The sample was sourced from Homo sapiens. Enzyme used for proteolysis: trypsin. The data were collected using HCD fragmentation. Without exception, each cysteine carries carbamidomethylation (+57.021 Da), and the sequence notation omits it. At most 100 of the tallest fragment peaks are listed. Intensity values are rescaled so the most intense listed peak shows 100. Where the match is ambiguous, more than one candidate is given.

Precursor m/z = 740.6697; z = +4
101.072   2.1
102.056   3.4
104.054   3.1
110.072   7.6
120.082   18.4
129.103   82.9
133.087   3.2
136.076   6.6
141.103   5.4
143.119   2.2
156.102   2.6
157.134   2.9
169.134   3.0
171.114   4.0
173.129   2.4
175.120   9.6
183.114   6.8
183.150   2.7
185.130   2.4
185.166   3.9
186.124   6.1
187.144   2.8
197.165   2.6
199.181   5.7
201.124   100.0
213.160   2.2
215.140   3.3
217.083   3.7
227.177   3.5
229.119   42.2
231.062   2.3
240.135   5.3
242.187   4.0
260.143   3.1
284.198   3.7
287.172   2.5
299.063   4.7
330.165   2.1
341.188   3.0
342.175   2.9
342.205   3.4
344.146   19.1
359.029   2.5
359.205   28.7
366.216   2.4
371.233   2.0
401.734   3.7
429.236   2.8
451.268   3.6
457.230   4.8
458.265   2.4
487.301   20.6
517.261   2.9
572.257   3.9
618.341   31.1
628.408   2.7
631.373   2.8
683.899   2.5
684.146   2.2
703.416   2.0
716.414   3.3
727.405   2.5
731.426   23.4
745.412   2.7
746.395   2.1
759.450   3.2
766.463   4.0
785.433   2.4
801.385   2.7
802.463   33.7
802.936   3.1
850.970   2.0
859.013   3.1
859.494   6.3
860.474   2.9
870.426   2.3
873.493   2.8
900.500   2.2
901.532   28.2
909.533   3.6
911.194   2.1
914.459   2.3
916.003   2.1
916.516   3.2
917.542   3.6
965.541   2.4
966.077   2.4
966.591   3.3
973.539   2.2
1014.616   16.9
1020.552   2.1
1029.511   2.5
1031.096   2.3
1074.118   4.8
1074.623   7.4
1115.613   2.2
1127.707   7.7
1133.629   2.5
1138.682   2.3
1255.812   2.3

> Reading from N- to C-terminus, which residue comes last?
R, that is, arginine.

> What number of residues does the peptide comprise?
The peptide is 26 residues long.

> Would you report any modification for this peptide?
Nope.

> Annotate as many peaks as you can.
{"175.120": "y1", "359.205": "y3", "487.301": "y4", "618.341": "y5", "731.426": "y6", "366.216": "y6++", "802.463": "y7", "401.734": "y7++", "901.532": "y8", "451.268": "y8++", "1014.616": "y9", "1127.707": "y10", "1255.812": "y11", "628.408": "y11++", "766.463": "y13++", "859.013": "y15++", "909.533": "y16++", "966.077": "y17++", "1074.118": "y19++", "716.414": "y19+++", "873.493": "y23+++", "911.194": "y24+++", "229.119": "b2", "342.205": "b3", "457.230": "b4", "572.257": "b5", "1029.511": "b9", "973.539": "b17++", "342.175": "y3-NH3", "785.433": "y7-NH3", "201.124": "a2", "429.236": "a4", "143.119": "VA-CO internal", "157.134": "AL-CO internal", "171.114": "VA internal", "185.130": "AL internal", "185.166": "IV-CO internal", "186.124": "GK internal", "187.144": "LT-CO internal", "199.181": "LL-CO internal", "213.160": "IV internal", "215.140": "LT internal", "217.083": "SE internal", "227.177": "LL internal", "231.062": "DD internal", "242.187": "LK internal", "260.143": "MK internal", "284.198": "IVA internal", "287.172": "TGK internal", "330.165": "SEL internal", "344.146": "LDD internal", "371.233": "EKL internal", "458.265": "LKSE internal", "102.056": "imm(E)", "104.054": "imm(M)", "120.082": "imm(F)", "1074.623": "y19++ isotope"}

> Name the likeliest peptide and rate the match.
#1 DLLDDLKSELTGKFEKLIVALMKPSR (99%)

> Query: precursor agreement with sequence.
Computed m/z 740.6689, giving +1.1 ppm error.

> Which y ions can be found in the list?
y1, y3, y4, y5, y6, y7, y8, y9, y10, y11, y13, y15, y16, y17, y19, y23 and y24.